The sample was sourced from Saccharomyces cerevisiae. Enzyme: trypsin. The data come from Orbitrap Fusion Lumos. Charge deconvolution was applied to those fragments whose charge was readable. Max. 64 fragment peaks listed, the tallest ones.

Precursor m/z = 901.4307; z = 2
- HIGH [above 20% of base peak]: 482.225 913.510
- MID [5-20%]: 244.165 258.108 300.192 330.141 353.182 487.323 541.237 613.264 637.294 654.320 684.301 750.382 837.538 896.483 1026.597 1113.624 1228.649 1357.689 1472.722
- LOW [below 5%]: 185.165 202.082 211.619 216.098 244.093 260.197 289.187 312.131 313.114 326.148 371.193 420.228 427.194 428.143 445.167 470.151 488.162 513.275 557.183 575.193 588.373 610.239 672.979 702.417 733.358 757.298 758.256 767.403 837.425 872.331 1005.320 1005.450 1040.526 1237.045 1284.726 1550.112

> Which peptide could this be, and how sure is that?
NSQDEDSLPNNTNLIK
Certainty: 0.99

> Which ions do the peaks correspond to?
202.082: b2, 216.098: internal-SQ, 244.093: internal-QD, 260.197: y2, 312.131: b3-18, 313.114: b3-17, 326.148: internal-PNN, 330.141: b3, 427.194: internal-PNNT, 428.143: b4-17, 445.167: b4, 487.323: y4, 488.162: internal-QDED, 541.237: internal-PNNTN, 557.183: b5-17, 588.373: y5, 654.320: internal-PNNTNL, 702.417: y6, 758.256: b7-18, 872.331: b8-17, 896.483: y8-17, 913.510: y8, 1026.597: y9, 1113.624: y10, 1228.649: y11, 1357.689: y12, 1472.722: y13

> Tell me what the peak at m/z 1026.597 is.
The peak at m/z 1026.597 belongs to y9, i.e. the last 9 residues (LPNNTNLIK), charge 1+.

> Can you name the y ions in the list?
y2, y4, y5, y6, y8, y9, y10, y11, y12 and y13.